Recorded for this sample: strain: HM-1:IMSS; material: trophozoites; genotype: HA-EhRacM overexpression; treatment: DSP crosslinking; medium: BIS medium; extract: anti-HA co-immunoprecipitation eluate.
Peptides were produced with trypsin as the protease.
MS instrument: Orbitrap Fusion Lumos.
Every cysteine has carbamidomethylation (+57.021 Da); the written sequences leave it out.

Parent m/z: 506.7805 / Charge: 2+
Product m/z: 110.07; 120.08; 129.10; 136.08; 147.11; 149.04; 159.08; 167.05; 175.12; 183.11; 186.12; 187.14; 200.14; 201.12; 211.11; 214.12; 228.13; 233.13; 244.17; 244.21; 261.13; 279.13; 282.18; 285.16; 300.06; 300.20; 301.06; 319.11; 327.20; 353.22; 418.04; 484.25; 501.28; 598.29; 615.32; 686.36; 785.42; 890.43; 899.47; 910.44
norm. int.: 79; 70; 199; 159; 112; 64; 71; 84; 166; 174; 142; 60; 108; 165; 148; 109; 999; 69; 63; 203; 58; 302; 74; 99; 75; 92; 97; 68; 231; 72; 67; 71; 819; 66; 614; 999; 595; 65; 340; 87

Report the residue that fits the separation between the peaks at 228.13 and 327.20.
It works out to 99.07, which fits valine (V) (residue mass 99.07).

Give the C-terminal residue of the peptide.
Arginine (R)

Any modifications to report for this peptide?
No, nothing to report.

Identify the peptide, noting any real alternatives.
INVANPATGR
Posterior probability: 99%

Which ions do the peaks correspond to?
175.12 [y1+], 501.28 [y5+], 615.32 [y6+], 686.36 [y7+], 785.42 [y8+], 899.47 [y9+], 228.13 [b2+], 327.20 [b3+], 484.25 [y5-NH3+], 598.29 [y6-NH3+], 211.11 [b2-NH3+], 200.14 [a2+], 159.08 [int(TG)], 186.12 [int(NV-CO)], 214.12 [int(NV)], 285.16 [int(NVA)]

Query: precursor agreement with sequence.
Since the calculated m/z is 506.7803, the error works out to +0.3 ppm.

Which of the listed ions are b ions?
b2 and b3.

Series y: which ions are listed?
y1, y5, y6, y7, y8 and y9.

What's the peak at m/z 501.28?
At m/z 501.28 the ion is y5+, which denotes the last 5 residues (PATGR), charge 1+.